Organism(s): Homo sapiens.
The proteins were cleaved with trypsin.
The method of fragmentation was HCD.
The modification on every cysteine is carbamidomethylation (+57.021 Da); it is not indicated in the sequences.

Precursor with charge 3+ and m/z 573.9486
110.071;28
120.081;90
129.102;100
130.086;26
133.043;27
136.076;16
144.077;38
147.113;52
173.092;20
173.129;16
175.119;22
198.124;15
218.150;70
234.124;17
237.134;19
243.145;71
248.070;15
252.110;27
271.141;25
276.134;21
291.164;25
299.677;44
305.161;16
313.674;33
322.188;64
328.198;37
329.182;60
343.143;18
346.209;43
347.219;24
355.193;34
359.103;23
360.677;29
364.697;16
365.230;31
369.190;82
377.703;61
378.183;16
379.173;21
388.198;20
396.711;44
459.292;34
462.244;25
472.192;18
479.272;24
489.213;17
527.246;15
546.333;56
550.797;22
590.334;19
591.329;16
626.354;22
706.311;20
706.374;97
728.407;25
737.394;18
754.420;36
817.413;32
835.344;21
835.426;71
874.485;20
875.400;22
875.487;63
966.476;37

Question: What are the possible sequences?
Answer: KVHNFQMECSLQAK
Assignment confidence: confident, 99%

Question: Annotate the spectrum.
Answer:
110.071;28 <Imm-H>
120.081;90 <Imm-F>
129.102;100 <y1-H2O>
130.086;26 <y1-NH3>
133.043;27 <Imm-C(cam)>
136.076;16 <unassigned>
144.077;38 <unassigned>
147.113;52 <y1>
173.092;20 <unassigned>
173.129;16 <unassigned>
175.119;22 <unassigned>
198.124;15 <unassigned>
218.150;70 <y2>
234.124;17 <unassigned>
237.134;19 <unassigned>
243.145;71 <unassigned>
248.070;15 <unassigned>
252.110;27 <unassigned>
271.141;25 <unassigned>
276.134;21 <unassigned>
291.164;25 <unassigned>
299.677;44 <unassigned>
305.161;16 <b5-NH3²⁺>
313.674;33 <b5²⁺>
322.188;64 <unassigned>
328.198;37 <y3-H2O>
329.182;60 <y3-NH3>
343.143;18 <unassigned>
346.209;43 <y3>
347.219;24 <b3-H2O>
355.193;34 <unassigned>
359.103;23 <unassigned>
360.677;29 <unassigned>
364.697;16 <unassigned>
365.230;31 <b3>
369.190;82 <b6-NH3²⁺>
377.703;61 <b6²⁺>
378.183;16 <unassigned>
379.173;21 <unassigned>
388.198;20 <unassigned>
396.711;44 <unassigned>
459.292;34 <y4>
462.244;25 <b4-NH3>
472.192;18 <unassigned>
479.272;24 <b4>
489.213;17 <internal-CSLQ>
527.246;15 <unassigned>
546.333;56 <unassigned>
550.797;22 <unassigned>
590.334;19 <unassigned>
591.329;16 <unassigned>
626.354;22 <unassigned>
706.311;20 <unassigned>
706.374;97 <unassigned>
728.407;25 <unassigned>
737.394;18 <unassigned>
754.420;36 <unassigned>
817.413;32 <unassigned>
835.344;21 <unassigned>
835.426;71 <unassigned>
874.485;20 <unassigned>
875.400;22 <unassigned>
875.487;63 <unassigned>
966.476;37 <unassigned>

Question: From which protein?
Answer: Surfactant protein C (SFTPC, P11686), residues 140 to 153.